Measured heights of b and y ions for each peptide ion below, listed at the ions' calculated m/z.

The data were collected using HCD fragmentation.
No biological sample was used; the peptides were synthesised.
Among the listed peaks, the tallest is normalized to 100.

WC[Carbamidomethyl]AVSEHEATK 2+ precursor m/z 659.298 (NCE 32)
147.1128 18 y1
248.1605 11 y2
319.1976 8 y3
347.1172 36 b2
418.1544 23 b3
448.2402 12 y4
517.2228 2 b4
566.2586 23 y10^2+
585.2991 19 y5
714.3417 11 y6
801.3737 63 y7
900.4421 38 y8
971.4792 100 y9
999.3989 2 b8
1070.4360 5 b9
1131.5099 32 y10

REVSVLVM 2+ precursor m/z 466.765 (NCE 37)
150.0583 46 y1
249.1267 13 y2
286.1510 2 b2
385.2194 2 b3
472.2514 13 b4
571.3198 84 b5
684.4039 100 b6
783.4723 11 b7

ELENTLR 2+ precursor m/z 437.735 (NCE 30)
175.1190 39 y1
243.1339 9 b2
288.2030 23 y2
373.2138 2 y6^2+
389.2507 36 y3
503.2936 80 y4
632.3362 100 y5
745.4203 6 y6

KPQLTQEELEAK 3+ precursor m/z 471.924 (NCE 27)
147.1128 14 y1
218.1499 64 y2
226.1550 30 b2
230.6419 5 y4^2+
234.1525 2 b4^2+
284.6763 14 b5^2+
347.1925 31 y3
348.7056 5 b6^2+
354.2136 36 b3
359.6845 1 y6^2+
413.2269 7 b7^2+
423.7138 5 y7^2+
460.2766 76 y4
467.2976 74 b4
474.2376 3 y8^2+
477.7482 4 b8^2+
534.2902 2 b9^2+
568.3453 59 b5
589.3192 80 y5
634.3301 2 b11^2+
643.3353 1 y11^2+
696.4039 41 b6
718.3618 100 y6
825.4465 18 b7
846.4203 14 y7
947.4680 2 y8
954.4891 7 b8

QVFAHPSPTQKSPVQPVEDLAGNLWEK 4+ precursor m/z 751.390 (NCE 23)
147.1128 7 y1
228.1343 7 b2
462.2347 14 y3
685.8512 21 y12^2+
689.3617 7 y5
703.3647 7 b13^2+
746.3832 86 y6
816.9283 21 b15^2+
817.4203 100 y7
930.5043 14 y8
1037.0237 7 b19^2+
1045.5312 14 y9
1174.5739 29 y10

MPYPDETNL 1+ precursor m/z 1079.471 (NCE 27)
392.1638 19 b3
489.2166 4 b4
604.2435 15 b5
688.3148 100 y6
733.2861 15 b6
834.3339 12 b7
851.3781 27 y7
948.4309 27 y8

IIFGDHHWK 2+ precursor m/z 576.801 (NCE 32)
147.1128 9 y1
227.1754 42 b2
333.1921 15 y2
390.1828 5 y6^2+
463.7170 48 y7^2+
470.2510 20 y3
520.2590 20 y8^2+
546.2922 1 b5
607.3099 24 y4
683.3511 3 b6
722.3369 5 y5
779.3583 31 y6
820.4100 5 b7
926.4268 100 y7
1006.4894 2 b8
1039.5109 9 y8

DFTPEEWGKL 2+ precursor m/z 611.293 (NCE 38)
132.1019 14 y1
260.1969 40 y2
263.1026 100 b2
317.2183 41 y3
364.1503 17 b3
429.7214 26 y7^2+
480.2453 2 y8^2+
503.2976 42 y4
632.3402 18 y5
761.3828 14 y6
858.4356 39 y7
959.4833 7 y8